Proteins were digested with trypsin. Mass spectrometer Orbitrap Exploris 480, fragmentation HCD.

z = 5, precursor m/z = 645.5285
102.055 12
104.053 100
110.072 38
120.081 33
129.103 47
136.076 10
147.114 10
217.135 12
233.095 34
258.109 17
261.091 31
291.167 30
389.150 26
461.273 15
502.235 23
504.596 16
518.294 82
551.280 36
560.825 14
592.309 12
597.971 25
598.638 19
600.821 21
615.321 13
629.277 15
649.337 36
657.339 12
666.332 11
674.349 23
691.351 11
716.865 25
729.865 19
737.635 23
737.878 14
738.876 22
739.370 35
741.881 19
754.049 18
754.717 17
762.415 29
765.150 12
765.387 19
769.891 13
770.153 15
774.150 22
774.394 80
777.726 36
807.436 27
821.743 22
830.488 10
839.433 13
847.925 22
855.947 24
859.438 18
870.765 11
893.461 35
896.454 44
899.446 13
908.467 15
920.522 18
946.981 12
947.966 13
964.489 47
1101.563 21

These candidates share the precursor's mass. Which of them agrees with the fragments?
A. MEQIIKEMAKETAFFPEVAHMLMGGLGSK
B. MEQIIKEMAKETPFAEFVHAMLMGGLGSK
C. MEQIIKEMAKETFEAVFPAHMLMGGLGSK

The answer is B. b and y ions that find a matching peak: 22 for A, 27 for B and 19 for C.

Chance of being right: 99%
Assignments:
| m/z | ion |
|---|---|
| 102.055 | Imm-E |
| 104.053 | Imm-M |
| 110.072 | Imm-H |
| 120.081 | Imm-F |
| 129.103 | y1-18 |
| 147.114 | y1 |
| 233.095 | a2 |
| 258.109 | int(EQ) |
| 261.091 | b2 |
| 291.167 | y3 |
| 389.150 | b3 |
| 461.273 | y5 |
| 502.235 | b4 |
| 518.294 | y6 |
| 551.280 | y11(2+) |
| 592.309 | y12-17(2+) |
| 597.971 | y17(3+) |
| 600.821 | y12(2+) |
| 615.321 | b5 |
| 649.337 | y7 |
| 657.339 | b11-18(2+) |
| 666.332 | b11(2+) |
| 674.349 | y13(2+) |
| 691.351 | int(PFAEFV) |
| 716.865 | b12(2+) |
| 729.865 | y14-18(2+) |
| 738.876 | y14(2+) |
| 754.049 | b19(3+) |
| 762.415 | y8 |
| 765.387 | b13(2+) |
| 774.394 | y15(2+) |
| 777.726 | b20(3+) |
| 847.925 | y16(2+) |
| 893.461 | y9 |
| 896.454 | y17(2+) |
| 946.981 | y18(2+) |
| 964.489 | y10 |
| 1101.563 | y11 |